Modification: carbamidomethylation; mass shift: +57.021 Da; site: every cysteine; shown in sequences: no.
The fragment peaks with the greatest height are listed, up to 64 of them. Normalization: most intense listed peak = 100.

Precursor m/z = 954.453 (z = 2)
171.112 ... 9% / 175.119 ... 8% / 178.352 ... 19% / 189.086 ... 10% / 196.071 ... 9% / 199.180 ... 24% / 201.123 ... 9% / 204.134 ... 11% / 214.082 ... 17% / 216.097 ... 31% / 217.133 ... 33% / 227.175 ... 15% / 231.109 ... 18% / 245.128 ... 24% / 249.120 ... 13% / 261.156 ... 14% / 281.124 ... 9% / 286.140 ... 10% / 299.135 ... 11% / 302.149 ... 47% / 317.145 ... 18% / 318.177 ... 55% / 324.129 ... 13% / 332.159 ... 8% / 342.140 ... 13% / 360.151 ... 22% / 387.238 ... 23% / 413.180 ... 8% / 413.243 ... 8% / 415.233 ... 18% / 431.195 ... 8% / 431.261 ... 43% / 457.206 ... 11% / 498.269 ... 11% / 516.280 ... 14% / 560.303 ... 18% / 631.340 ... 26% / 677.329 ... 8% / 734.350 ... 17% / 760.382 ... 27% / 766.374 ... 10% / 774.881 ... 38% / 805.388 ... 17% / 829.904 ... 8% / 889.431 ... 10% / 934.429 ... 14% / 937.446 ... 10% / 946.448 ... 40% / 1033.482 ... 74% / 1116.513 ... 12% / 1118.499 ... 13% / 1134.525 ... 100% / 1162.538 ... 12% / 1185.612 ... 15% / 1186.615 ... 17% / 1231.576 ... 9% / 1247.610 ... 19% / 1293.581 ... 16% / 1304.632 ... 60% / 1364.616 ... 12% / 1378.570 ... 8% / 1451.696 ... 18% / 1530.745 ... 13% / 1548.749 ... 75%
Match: ILADMAMEVEAGGGGVEMK
Confidence: confident
PTMs: none
Formula: C79H134N20O28S3
Calculated mass: 1906.8839 Da
Matched intensity: 11%
Backbone bonds with an ion: 9 of 18
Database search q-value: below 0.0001
Labelled peaks:
199.180: a2
805.388: y9
734.350: y8
1293.581: y13
227.175: b2
934.429: y10
1162.538: y12
1364.616: y14
1231.576: b12
677.329: y7
413.243: b4

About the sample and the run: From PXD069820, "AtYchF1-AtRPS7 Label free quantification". Sample source (organism): Arabidopsis thaliana. Recorded for this sample: material: whole seedlings; time: 11 days old. Digestion protease: trypsin. The mass spectrometer used was Orbitrap Fusion Lumos, with HCD as the fragmentation method.